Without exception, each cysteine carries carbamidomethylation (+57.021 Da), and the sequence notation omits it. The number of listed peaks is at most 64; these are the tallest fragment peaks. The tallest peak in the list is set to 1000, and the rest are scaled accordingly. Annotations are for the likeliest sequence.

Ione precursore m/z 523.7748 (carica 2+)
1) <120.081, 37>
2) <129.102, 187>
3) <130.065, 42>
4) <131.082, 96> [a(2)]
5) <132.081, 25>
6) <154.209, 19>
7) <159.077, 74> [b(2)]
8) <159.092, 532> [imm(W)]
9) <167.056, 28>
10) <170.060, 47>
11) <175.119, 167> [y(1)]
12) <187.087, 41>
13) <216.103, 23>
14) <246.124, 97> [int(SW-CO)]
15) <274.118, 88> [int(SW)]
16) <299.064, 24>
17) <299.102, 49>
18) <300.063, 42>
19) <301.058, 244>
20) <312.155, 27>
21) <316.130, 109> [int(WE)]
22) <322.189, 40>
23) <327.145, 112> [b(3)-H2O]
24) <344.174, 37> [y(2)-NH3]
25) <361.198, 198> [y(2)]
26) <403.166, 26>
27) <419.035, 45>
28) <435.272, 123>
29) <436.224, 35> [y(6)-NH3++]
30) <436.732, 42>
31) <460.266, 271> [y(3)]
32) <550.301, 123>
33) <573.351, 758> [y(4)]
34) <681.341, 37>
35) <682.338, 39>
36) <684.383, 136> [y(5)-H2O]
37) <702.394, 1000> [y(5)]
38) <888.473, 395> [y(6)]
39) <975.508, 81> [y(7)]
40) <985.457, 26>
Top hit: ASWELVWR [0.99]
Elemental formula: C50H71N13O12
Monoisotopic mass: 1045.5345 Da
Intensity explained: 76%
Backbone bonds with an ion: 7 of 7
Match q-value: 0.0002
Residues whose order the peaks leave open: none

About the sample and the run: The study's record names Spodoptera frugiperda and Trichoplusia ni. Sample conditions: strain: High Five; material: cells; extract: tryptic peptides, high pH reversed-phase prefractionated; method: MaxQuant Andromeda peak list, HCD FTMS. The digest was prepared with trypsin. Charge deconvolution was applied to those fragments whose charge was readable.